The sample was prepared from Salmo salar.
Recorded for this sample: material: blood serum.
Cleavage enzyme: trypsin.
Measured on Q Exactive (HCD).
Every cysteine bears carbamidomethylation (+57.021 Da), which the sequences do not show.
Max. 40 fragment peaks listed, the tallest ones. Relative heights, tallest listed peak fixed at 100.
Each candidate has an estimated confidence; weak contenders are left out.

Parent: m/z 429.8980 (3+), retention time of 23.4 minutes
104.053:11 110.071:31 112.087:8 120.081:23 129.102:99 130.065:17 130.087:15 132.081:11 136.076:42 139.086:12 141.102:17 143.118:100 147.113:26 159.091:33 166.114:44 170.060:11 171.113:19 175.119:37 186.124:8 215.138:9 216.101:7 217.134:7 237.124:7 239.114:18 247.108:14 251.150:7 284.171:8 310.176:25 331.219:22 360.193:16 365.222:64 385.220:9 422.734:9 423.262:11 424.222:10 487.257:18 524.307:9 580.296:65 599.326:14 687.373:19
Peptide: KWEDIGLDRR
ID confidence: secure
Precursor mass error: -0.7 ppm
Explained intensity: 36%
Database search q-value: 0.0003
Organism: Salmo salar
Neutral mass: 1286.672 Da
Residues whose order the peaks leave open: I5-D8
Fragment annotation: Imm-R-NH3 112.09; Imm-W 159.09; y2++ 166.11; y1 175.12; y2 331.22; y6++ 365.22; internal-LDR 385.22; y7++ 422.73; precursor-NH3+++ 424.22; y8++ 487.26; y9++ 580.30; y5-NH3 599.33